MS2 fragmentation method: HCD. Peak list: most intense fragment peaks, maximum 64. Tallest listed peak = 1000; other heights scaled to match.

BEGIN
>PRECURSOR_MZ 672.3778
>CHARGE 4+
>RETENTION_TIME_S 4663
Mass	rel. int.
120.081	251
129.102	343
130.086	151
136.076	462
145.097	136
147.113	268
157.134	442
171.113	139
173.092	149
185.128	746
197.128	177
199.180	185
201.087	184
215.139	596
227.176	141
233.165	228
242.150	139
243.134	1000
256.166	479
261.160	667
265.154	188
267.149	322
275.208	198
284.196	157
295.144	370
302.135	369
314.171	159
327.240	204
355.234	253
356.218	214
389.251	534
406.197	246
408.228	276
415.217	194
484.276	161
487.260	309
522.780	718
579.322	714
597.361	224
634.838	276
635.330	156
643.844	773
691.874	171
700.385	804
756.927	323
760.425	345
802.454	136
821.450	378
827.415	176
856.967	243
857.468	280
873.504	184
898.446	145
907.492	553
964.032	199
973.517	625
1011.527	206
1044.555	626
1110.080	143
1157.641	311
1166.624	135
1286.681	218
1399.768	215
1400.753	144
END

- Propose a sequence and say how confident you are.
  LAAVLEYLTAEILELAGNAARDNKK
Confidence: secure, 99%

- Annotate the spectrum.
  y(1)-H2O 129.102 | y(1)-NH3 130.086 | imm Y 136.076 | internal-TA-CO 145.097 | y(1) 147.113 | a(2) 157.134 | internal-AV 171.113 | internal-TA 173.092 | b(2) 185.128 | internal-LT-H2O 197.128 | internal-IL-CO 199.180 | internal-AE 201.087 | internal-LT 215.139 | internal-IL 227.176 | internal-AAV 242.150 | internal-LE 243.134 | b(3) 256.166 | y(2) 275.208 | internal-AVL 284.196 | internal-TAE 302.135 | internal-AEI 314.171 | a(4) 327.240 | b(4) 355.234 | internal-EIL 356.218 | y(3) 389.251 | internal-LEY 406.197 | internal-LTAE 415.217 | y(9)^2 487.260 | y(10)^2 522.780 | y(11)^2 579.322 | b(6) 597.361 | y(12)-H2O^2 634.838 | y(12)-NH3^2 635.330 | y(12)^2 643.844 | y(13)-NH3^2 691.874 | y(13)^2 700.385 | y(14)^2 756.927 | b(7) 760.425 | y(7) 802.454 | y(15)^2 821.450 | y(16)^2 856.967 | y(16)^2 isotope 857.468 | b(8) 873.504 | y(17)^2 907.492 | y(18)^2 964.032 | y(9) 973.517 | y(10) 1044.555 | y(20)^2 1110.080 | y(11) 1157.641 | y(21)^2 1166.624 | y(12) 1286.681 | y(13) 1399.768

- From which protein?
  Histone H2A type 1-B/E (H2AC4, P04908), residues 52 to 76 (not unique: other genes encoding it, 9).

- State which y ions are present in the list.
  y1, y2, y3, y7, y9, y10, y11, y12, y13, y14, y15, y16, y17, y18, y20 and y21.

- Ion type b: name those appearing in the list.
  b2, b3, b4, b6, b7 and b8.